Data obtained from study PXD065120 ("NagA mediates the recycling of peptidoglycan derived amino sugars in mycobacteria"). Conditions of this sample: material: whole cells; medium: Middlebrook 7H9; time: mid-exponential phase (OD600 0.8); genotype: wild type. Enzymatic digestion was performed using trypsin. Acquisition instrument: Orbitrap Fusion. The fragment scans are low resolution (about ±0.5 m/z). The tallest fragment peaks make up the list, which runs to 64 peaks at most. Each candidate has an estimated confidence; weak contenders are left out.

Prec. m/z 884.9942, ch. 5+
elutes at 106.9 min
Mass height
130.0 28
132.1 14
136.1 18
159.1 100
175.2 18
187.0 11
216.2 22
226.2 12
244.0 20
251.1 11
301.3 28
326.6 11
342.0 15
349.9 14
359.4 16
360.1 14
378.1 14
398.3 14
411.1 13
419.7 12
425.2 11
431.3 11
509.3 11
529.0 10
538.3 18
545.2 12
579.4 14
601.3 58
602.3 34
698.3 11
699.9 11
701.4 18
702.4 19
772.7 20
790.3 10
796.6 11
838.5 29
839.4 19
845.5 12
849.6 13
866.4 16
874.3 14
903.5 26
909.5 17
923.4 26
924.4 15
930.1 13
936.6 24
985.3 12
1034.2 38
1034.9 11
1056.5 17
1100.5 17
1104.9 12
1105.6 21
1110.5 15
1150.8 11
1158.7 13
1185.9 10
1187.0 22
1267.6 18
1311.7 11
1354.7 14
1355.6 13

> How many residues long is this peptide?
The peptide has 38 residues.

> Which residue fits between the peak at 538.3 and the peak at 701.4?
The residue mass of tyrosine (Y) is 163.1, which matches the gap of 163.1.

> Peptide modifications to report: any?
No, there is none to report.

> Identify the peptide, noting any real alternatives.
HYQDGPPAGWEDDFVSSYATMHAAEDWAETFAHYLHIR
Assignment confidence: secure, 99%
Other candidates: none close

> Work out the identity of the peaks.
imm(Y) at 136.1; imm(W) at 159.1; y1+ at 175.2; b5++ or b2+ at 301.3; b6++ at 349.9; b7++ at 398.3; y3+ at 425.2; y8++ at 529.0; y4+ at 538.3; y9++ at 579.4; b5+ at 601.3; b6+ at 698.3; y5+ at 701.4; y6+ at 838.5; y6+ isotope at 839.4; b8+ at 866.4; y7+ at 909.5; b9+ at 923.4; b9+ isotope at 924.4; y17++ at 1034.2; y20++ or y30+++ at 1185.9

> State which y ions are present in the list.
y1, y3, y4, y5, y6, y7, y8, y9 and y17.